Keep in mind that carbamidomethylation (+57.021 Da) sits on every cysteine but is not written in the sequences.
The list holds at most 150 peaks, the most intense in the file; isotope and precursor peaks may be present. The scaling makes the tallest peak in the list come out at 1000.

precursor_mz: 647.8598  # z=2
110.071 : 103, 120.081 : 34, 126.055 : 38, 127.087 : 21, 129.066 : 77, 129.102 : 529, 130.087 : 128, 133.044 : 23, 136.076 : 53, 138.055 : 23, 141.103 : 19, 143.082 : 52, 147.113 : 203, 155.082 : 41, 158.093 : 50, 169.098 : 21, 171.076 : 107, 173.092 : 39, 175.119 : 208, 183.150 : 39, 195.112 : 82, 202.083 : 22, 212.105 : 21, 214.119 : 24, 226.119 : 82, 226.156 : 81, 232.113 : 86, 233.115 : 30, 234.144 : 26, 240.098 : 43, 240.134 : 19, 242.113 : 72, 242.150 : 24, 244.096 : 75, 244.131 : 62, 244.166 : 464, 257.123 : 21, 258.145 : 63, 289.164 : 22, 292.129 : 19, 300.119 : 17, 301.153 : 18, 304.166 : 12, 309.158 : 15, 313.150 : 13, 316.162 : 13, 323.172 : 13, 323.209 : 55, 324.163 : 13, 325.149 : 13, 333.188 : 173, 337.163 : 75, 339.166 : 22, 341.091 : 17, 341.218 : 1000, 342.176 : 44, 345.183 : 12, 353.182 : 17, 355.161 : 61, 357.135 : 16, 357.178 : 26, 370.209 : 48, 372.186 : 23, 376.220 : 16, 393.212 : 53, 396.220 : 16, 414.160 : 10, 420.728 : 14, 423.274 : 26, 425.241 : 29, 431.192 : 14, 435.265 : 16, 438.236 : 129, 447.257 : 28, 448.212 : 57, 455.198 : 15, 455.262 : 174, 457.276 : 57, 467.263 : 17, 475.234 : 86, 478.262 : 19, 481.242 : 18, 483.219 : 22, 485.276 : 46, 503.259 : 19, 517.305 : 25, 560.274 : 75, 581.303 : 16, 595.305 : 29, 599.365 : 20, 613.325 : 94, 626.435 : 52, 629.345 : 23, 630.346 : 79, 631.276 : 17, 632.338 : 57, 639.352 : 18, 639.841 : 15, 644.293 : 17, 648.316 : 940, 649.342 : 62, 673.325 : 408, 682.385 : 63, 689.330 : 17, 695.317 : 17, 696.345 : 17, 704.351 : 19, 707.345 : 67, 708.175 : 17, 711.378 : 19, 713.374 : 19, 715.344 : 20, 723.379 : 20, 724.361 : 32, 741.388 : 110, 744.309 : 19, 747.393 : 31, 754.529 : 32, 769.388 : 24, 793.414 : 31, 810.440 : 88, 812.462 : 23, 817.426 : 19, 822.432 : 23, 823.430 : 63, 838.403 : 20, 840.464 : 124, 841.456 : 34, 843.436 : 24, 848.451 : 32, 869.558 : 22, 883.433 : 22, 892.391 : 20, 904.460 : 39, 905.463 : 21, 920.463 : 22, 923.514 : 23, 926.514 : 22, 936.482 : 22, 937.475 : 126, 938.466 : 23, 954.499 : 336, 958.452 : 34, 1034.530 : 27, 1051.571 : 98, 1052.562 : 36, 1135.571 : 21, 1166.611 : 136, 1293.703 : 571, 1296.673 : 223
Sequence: KDQLQQVNPPK
Posterior probability: 0.99
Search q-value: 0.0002 | Source protein: Myosin heavy chain, muscle isoform X13 (LOC409843, A0A7M7IMM0) | Species: Apis mellifera | Precursor neutral mass: 1293.705 Da
Explained peaks:
* 129.102 = y1-H2O
* 130.087 = y1-NH3
* 147.113 = y1
* 195.112 = int PP
* 212.105 = int NP
* 214.119 = int VN
* 226.119 = b2-H2O
* 226.156 = y2-H2O
* 242.150 = int QL
* 244.131 = b2
* 244.166 = y2
* 257.123 = int QQ
* 309.158 = int NPP
* 323.209 = y3-H2O
* 333.188 = y6-NH3²⁺
* 341.218 = y3
* 342.176 = int QVN
* 355.161 = b3-NH3
* 357.178 = int DQL
* 370.209 = int QLQ
* 372.186 = b3
* 420.728 = b7²⁺
* 438.236 = y4-NH3
* 455.262 = y4
* 457.276 = a4
* 467.263 = b4-H2O
* 485.276 = b4
* 613.325 = b5
* 639.352 = prec-NH3²⁺
* 682.385 = y6
* 723.379 = b6-H2O
* 724.361 = b6-NH3
* 741.388 = b6
* 793.414 = y7-NH3
* 810.440 = y7
* 812.462 = a7
* 822.432 = b7-H2O
* 823.430 = b7-NH3
* 840.464 = b7
* 923.514 = y8
* 936.482 = b8-H2O
* 937.475 = b8-NH3
* 954.499 = b8
* 1034.530 = b9-NH3
* 1051.571 = b9
* 1166.611 = y10

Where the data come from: Sampled organism(s): Apis mellifera. Protein cleavage by trypsin. Note that the instrument was Q Exactive.